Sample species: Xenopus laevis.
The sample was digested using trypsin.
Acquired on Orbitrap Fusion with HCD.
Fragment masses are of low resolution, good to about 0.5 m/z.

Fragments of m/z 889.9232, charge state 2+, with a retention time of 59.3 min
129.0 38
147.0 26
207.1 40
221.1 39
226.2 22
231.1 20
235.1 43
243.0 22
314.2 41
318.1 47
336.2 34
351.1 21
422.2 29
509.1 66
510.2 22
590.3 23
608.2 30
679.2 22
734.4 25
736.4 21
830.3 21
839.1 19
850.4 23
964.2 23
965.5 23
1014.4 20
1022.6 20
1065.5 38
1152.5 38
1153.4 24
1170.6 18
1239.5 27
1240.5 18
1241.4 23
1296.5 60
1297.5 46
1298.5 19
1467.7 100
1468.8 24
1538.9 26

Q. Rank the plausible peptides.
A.
#1 SFTFGSSTNNQVSAGFK (prob. 99%)

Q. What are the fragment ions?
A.
b15-H2O: 1467.7
y5: 509.1
y13: 1296.5
b3-H2O: 318.1
y13 iso1: 1297.5
b2: 235.1
a2: 207.1
y10: 1065.5
y1-H2O: 129.0
y11: 1152.5
b3: 336.2
y6: 608.2
y4: 422.2
y12: 1239.5
y1: 147.0
b15-H2O iso1: 1468.8
y8: 850.4
y6-H2O: 590.3
y5 iso1: 510.2
y7: 736.4
y3: 351.1
y12 iso1: 1240.5

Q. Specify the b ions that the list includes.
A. b2 and b3.

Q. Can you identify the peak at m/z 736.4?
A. Ion: y7. m/z: 736.4. Corresponds to the last 7 residues (QVSAGFK), charge 1+.

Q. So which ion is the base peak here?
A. Identity of m/z 1467.7: b15-H2O - the first 15 residues (SFTFGSSTNNQVSAG), charge 1+ after loss of water.